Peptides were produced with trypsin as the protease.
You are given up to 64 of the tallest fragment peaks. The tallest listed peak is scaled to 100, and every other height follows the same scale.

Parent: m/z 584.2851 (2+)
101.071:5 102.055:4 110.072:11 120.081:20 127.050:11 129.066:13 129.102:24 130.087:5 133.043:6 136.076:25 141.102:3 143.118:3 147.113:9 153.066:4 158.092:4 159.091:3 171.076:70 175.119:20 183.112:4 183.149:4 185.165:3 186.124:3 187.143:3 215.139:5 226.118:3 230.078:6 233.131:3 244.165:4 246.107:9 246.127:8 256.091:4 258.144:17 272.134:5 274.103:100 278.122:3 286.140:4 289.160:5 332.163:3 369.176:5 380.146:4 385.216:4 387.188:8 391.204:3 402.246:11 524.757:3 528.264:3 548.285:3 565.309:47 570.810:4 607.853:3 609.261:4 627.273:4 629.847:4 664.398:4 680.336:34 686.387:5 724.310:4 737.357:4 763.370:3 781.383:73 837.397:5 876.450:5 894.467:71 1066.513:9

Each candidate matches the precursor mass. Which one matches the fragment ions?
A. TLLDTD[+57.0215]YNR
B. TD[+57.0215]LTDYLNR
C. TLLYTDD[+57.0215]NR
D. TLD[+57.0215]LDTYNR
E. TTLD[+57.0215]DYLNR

Choose B, TD[+57.0215]LTDYLNR. Matched ions (b and y): 4 for A, 10 for B, 4 for C, 6 for D and 6 for E.

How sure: good
Matched peaks:
y1	175.119
y2	289.160
y3	402.246
y4	565.309
y5	680.336
y6	781.383
y7	894.467
y8	1066.513
b2	274.103
b3	387.188
y1-NH3	158.092
y2-NH3	272.134
y3-NH3	385.216
y4-NH3	548.285
y6-H2O	763.370
y7-H2O	876.450
y8-H2O++	524.757
b2-H2O	256.091
b3-H2O	369.176
a2	246.107
internal LT-CO	187.143
internal LT	215.139
internal D[+57.0215]L-CO	258.144
internal D[+57.0215]L	286.140
internal TDY	380.146
Imm-Y	136.076